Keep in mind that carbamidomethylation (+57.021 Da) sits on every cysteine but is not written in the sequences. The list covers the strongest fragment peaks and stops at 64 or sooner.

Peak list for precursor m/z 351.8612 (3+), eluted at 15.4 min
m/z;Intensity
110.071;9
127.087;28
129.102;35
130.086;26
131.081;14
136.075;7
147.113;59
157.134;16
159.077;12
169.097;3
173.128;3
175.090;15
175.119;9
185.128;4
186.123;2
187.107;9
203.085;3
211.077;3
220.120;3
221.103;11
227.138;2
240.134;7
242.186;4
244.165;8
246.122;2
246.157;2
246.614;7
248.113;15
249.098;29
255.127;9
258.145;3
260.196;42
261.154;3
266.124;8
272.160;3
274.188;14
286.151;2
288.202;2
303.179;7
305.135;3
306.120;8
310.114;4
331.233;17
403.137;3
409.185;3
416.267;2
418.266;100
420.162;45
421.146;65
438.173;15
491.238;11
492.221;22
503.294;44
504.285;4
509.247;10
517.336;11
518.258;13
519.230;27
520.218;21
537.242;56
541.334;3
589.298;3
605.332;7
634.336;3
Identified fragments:
110.07	H immonium
129.10	y1-H2O
130.09	y1-NH3
131.08	internal-SA-CO
147.11	y1
157.13	internal-AI-CO
159.08	internal-SA
169.10	internal-VS-H2O
185.13	internal-AI
187.11	internal-VS
211.08	b4-NH3^2
240.13	internal-VSA-H2O
242.19	y2-H2O
248.11	b2-H2O
249.10	b2-NH3
258.15	internal-VSA
260.20	y2
266.12	b2
272.16	internal-SAI
305.14	b3-H2O
306.12	b3-NH3
310.11	internal-HGD
331.23	y3
409.19	internal-HGDV
418.27	y4
420.16	b4-H2O
421.15	b4-NH3
438.17	b4
509.25	a5
517.34	y5
519.23	b5-H2O
520.22	b5-NH3
537.24	b5
ID: QHGDVVSAIK
Reliability: 0.99
Chemical formula: C45H76N14O15
Precursor mass error: +0.3 ppm
Matched intensity: 73%
Bonds covered: 7 of 9
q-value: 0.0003
Precursor neutral mass: 1052.562 Da

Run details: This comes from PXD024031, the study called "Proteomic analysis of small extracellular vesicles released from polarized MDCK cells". Sample source (organism): Canis lupus familiaris. Sample conditions: strain: MDCK; material: small extracellular vesicles (100,000 g pellet) from conditioned medium; medium: culture medium without fetal bovine serum. Proteolysis was carried out with trypsin. Mass spectrometer used: Q Exactive.